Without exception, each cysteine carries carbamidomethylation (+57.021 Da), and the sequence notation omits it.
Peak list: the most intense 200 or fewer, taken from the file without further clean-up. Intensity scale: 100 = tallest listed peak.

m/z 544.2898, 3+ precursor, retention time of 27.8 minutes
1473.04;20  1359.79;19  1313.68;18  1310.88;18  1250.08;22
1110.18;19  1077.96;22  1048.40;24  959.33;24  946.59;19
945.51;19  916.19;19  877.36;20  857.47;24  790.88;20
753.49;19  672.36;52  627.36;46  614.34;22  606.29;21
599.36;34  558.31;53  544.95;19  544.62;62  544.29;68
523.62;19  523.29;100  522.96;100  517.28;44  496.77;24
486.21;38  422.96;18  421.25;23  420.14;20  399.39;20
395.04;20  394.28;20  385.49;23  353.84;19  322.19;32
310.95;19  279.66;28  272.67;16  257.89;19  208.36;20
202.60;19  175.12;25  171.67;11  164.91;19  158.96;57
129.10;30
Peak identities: y1 +R = 175.12, y2 +F = 322.19, y3 +V = 421.25, y4 +H = 558.31, y4²⁺ = 279.66, y5 +N = 672.36, y7 +GK = 857.47, b6 = 627.36, a6 = 599.36, p-CH4SO³⁺ = 522.96, p³⁺ = 544.29, p-CH4SO³⁺ iso1 = 523.29, p-CH4SO³⁺ iso2 = 523.62, p³⁺ iso1 = 544.62
Putative IDs:
1. SGNRIVM[Oxidation]GKNHVFR [99%]
Modifications: oxidation on M7 | Elemental formula: C69H115N25O19S | Mass error: -2.8 ppm | Explained intensity: 45% | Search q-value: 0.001 | Measured neutral mass: 1629.848 Da

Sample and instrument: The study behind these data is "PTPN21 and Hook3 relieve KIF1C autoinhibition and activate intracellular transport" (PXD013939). The biological material was derived from Homo sapiens. The sample: material: purified recombinant KIF1C-GFP; treatment: none (KIF1C alone); salt: 150 mM NaCl. Enzyme used for proteolysis: trypsin. Acquisition was done on Orbitrap Fusion.